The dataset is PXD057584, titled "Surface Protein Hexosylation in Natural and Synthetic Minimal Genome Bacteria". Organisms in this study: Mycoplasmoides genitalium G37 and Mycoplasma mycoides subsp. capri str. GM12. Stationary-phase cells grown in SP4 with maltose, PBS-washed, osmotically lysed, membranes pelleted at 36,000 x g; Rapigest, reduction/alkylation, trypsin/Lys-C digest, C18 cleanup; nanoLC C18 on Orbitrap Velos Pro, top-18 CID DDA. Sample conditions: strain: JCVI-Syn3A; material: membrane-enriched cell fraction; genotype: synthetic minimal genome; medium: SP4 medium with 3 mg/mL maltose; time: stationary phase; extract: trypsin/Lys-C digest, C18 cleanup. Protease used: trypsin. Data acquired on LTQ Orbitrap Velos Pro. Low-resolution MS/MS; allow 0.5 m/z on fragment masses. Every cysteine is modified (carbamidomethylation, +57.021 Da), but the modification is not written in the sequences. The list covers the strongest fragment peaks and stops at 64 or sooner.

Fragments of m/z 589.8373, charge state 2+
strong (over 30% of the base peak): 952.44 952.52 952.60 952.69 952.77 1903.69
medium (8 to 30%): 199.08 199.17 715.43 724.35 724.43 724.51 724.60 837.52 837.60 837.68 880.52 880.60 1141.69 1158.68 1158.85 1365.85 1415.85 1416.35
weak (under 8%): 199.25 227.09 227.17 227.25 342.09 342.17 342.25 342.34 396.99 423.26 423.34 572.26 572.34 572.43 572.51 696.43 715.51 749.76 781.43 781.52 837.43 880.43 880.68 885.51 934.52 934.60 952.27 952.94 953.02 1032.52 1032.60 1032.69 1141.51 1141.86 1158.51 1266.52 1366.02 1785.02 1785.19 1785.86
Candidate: LIDLETAYLK
Confidence: toss-up
Fragment assignments:
| m/z | ion |
|---|---|
| 199.17 | a_2 |
| 227.17 | b_2 |
| 342.17 | b_3 |
| 423.26 | y_3 |
| 724.51 | y_6 |
| 837.60 | y_7 |
| 934.60 | y_8-H2O |
| 952.60 | y_8 |
| 1032.60 | b_9 |